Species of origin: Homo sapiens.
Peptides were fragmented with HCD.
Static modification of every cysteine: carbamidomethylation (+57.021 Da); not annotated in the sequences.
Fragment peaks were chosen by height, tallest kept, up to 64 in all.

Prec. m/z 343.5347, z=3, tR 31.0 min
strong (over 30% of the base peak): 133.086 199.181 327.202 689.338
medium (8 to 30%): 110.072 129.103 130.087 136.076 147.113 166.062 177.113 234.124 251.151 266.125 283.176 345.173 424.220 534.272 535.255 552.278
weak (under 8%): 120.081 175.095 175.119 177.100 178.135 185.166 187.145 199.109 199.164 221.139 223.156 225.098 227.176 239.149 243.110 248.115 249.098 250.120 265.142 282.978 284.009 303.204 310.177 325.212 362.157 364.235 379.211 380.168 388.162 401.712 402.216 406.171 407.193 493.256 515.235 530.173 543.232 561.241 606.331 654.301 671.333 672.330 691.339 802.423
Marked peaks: 199.18 a2+ | 689.34 y5+ | 110.07 imm. H | 535.26 y4-NH3+ | 129.10 y1-H2O+ | 534.27 y4-H2O+ | 345.17 y5++ | 147.11 y1+ | 552.28 y4+ | 136.08 imm. Y | 130.09 y1-NH3+ | 424.22 y3+ | 227.18 b2+ | 406.17 QNY internal | 543.23 HQNY internal | 310.18 y2+ | 802.42 y6+ | 364.24 IIH internal | 379.21 IHQ internal | 407.19 y3-NH3+ | 380.17 HQN internal | 402.22 y6++ 13C | 401.71 y6++ | 493.26 IHQN internal
Best candidate: IIIHQNYK
Chance of being right: 99%
Other contenders: none
Mods: none
Elemental formula: C48H77N13O12
Theoretical neutral mass: 1027.5815 Da
Error: +0.8 ppm
Explained intensity: 44%
Bonds covered: 6 of 7
Source protein: Plasma kallikrein (KLKB1, P03952)
Measured neutral mass: 1027.582 Da